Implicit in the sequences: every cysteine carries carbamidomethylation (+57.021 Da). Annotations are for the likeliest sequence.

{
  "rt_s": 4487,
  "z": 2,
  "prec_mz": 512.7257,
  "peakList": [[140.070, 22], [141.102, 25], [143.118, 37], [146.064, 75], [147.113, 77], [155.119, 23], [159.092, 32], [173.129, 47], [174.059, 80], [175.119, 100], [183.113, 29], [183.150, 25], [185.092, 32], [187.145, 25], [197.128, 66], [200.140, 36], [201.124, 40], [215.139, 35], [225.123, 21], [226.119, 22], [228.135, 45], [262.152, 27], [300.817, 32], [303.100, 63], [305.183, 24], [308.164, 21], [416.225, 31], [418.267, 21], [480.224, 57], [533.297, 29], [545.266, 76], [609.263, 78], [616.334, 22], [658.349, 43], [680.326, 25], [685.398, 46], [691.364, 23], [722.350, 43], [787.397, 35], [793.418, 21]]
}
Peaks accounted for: 175.119 [y1+], 262.152 [y2+], 480.224 [y4+], 609.263 [y5+], 722.350 [y6+], 174.059 [b1+], 303.100 [b2+], 416.225 [y4-CH4SO+], 545.266 [y5-CH4SO+], 658.349 [y6-CH4SO+], 787.397 [y7-CH4SO+], 146.064 [a1+]
Peptide call: [Acetyl]-MELEAM[Oxidation]SR
Probability: 0.99
Precursor error: +0.3 ppm | Explained intensity: 44% | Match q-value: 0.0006 | Measured neutral mass: 1023.437 Da | Order not fixed by the main ion series: A5-M6

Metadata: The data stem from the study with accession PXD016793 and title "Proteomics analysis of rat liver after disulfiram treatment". Organism(s): Rattus norvegicus. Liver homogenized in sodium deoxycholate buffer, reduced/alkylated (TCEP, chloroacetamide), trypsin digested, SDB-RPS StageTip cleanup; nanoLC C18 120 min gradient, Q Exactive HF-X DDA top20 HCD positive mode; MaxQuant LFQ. Conditions of this sample: strain: Sprague-Dawley; material: liver; treatment: none (standard diet alone); dose: 0 mg/kg body weight; medium: standard diet; time: 12 weeks. Protein digestion was performed with trypsin. Fragmentation was done with HCD.